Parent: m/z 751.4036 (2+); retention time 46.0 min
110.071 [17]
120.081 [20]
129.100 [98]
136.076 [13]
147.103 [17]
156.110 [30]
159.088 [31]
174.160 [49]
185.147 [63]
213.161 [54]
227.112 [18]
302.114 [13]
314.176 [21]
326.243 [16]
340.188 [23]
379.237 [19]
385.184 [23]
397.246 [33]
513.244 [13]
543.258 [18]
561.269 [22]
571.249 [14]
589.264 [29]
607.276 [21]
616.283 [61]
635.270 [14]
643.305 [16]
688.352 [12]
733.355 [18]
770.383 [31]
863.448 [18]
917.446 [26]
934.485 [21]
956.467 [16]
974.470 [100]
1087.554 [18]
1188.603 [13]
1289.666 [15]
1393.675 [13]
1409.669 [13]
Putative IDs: {"LVTTIGFGSLQAGTH": "confident"}
Mods: none | Calculated mass: 1500.7936 Da | Mass error: -0.7 ppm | Intensity explained: 35% | Bond coverage: 8 of 14 | Neutral mass: 1500.793 Da | Specificity: one end was not made by the enzyme
Matched peaks: 974.470 y_10, 213.161 b_2, 397.246 b_4-H2O, 770.383 y_8, 917.446 y_9, 385.184 y_4, 120.081 imm F, 1087.554 y_11, 110.071 imm H, 956.467 y_10-H2O, 1289.666 y_13, 513.244 y_5, 1188.603 y_12

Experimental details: Digestion: trypsin.